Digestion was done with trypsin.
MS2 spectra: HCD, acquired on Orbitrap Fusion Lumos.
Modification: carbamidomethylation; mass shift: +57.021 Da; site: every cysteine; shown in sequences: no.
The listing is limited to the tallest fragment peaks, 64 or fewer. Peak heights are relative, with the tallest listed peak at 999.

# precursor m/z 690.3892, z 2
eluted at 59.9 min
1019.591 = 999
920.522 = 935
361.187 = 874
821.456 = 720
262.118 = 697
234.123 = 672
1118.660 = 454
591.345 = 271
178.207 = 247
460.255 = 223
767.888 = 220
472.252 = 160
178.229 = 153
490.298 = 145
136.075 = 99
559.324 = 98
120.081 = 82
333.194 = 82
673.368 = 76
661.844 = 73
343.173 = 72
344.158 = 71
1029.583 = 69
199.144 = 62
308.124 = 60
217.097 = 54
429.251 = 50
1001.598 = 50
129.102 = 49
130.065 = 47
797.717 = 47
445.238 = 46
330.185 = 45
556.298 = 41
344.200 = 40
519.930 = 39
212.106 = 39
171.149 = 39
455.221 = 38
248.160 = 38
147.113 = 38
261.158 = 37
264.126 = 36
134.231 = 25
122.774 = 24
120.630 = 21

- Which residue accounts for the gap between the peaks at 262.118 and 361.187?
  The step is 99.069; valine (V) has residue mass 99.068 and matches it.

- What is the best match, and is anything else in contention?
  NFVVVMVTK[+114.0429]TK, 99%

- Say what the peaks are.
  120.081 [imm(F)]; 129.102 [y1-H2O]; 147.113 [y1]; 171.149 [internal-VV-CO]; 199.144 [internal-VV]; 234.123 [a2]; 248.160 [y2]; 262.118 [b2]; 330.185 [internal-VVM]; 333.194 [a3]; 343.173 [b3-H2O]; 344.158 [b3-NH3]; 361.187 [b3]; 429.251 [internal-VVVM]; 445.238 [internal-TK[+114.0429]T]; 460.255 [b4]; 490.298 [y3]; 559.324 [b5]; 591.345 [y4]; 821.456 [y6]; 920.522 [y7]; 1019.591 [y8]; 1118.660 [y9]

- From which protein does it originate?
  UV excision repair protein RAD23 homolog A (RAD23A, P54725), residues 70 to 80.